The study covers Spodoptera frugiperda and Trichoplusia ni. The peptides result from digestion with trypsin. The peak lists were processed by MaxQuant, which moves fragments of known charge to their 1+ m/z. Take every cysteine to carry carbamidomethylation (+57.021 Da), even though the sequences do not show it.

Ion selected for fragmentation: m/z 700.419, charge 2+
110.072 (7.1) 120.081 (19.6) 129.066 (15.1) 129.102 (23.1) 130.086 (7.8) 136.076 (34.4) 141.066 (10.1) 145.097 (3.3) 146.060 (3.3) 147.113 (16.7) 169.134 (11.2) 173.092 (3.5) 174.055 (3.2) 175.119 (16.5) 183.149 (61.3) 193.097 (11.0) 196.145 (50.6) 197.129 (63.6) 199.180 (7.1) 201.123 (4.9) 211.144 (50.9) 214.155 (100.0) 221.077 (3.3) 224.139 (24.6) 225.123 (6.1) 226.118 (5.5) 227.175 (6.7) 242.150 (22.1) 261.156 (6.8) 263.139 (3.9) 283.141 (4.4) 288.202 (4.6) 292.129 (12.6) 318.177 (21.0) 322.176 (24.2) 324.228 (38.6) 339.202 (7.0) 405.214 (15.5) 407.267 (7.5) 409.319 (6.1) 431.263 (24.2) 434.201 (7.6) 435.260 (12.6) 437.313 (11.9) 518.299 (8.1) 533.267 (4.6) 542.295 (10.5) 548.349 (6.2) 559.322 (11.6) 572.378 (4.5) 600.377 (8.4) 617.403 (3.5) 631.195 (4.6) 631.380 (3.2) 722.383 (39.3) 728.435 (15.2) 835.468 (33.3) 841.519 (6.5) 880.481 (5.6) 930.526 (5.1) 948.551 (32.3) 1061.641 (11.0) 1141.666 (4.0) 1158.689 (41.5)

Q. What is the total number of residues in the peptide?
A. 12 residues in total.

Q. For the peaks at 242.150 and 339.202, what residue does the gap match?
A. The gap amounts to 97.052; the matching residue is proline (P) at residue mass 97.053.

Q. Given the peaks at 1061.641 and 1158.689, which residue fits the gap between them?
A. Gap 97.048: proline (P), residue mass 97.053.

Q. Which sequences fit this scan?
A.
* QLPLLLYQIGNK (0.99)

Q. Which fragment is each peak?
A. y1 147.11; y2 261.16; y3 318.18; y4 431.26; y5 559.32; y6 722.38; y7 835.47; y8 948.55; y9 1061.64; y10 1158.69; b2 242.15; b3 339.20; b7 841.52; y1-H2O 129.10; y1-NH3 130.09; y5-NH3 542.30; y10-NH3 1141.67; b2-H2O 224.14; b2-NH3 225.12; b3-NH3 322.18; b4-NH3 435.26; b5-NH3 548.35; a2 214.16; int(LP-CO) 183.15; int(LL-CO) 199.18; int(LP) 211.14; int(LL) 227.18; int(YQ) 292.13; int(LPL) 324.23; int(LYQ) 405.21; int(LPLL) 437.31; int(LLYQ) 518.30; int(PLLLY) 600.38; int(PLLLYQ) 728.44; immonium Y 136.08

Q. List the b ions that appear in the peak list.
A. b2, b3 and b7.

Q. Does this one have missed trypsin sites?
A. No missed cleavages.